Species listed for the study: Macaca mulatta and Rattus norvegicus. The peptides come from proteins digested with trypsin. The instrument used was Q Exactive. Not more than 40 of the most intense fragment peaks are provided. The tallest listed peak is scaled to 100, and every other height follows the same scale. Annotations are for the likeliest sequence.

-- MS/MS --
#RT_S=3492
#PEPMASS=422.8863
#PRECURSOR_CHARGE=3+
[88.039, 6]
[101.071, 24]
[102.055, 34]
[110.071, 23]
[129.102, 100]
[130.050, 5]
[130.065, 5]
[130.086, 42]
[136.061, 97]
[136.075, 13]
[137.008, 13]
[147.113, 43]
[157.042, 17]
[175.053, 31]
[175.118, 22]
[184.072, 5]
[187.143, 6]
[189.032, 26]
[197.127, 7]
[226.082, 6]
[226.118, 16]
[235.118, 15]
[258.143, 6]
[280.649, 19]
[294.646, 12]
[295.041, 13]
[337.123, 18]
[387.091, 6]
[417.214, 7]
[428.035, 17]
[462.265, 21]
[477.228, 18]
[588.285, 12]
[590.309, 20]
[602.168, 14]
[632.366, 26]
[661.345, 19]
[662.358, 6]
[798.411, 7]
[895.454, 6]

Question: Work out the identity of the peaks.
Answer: y1 = 147.113; y4 = 477.228; y5 = 590.309; y6 = 661.345; y7 = 798.411; y8 = 895.454; b4(2+) = 235.118; y1-H2O = 129.102; y1-NH3 = 130.086; y2-H2O = 258.143; y2-NH3(2+) = 130.065; b2-H2O = 226.082; b4-H2O(2+) = 226.118; b5-H2O = 588.285; b5-H2O(2+) = 294.646; a1 = 102.055; precursor-NH3(3+) = 417.214; Imm-H = 110.071

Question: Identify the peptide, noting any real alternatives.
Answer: ENKPHALNSEK
Reliability: 99%

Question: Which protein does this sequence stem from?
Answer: Secretogranin-2 (SCG2, F6ZTY9, Macaca mulatta), residues 131 to 141; number of other genes with the same peptide: 1.

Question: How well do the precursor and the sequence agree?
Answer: The calculated m/z equals 422.8861; accordingly, the error equals +0.5 ppm.

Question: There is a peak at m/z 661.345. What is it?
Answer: The ion y6 accounts for m/z 661.345: the last 6 residues (ALNSEK), charge 1+.

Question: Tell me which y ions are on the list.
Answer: y1, y4, y5, y6, y7 and y8.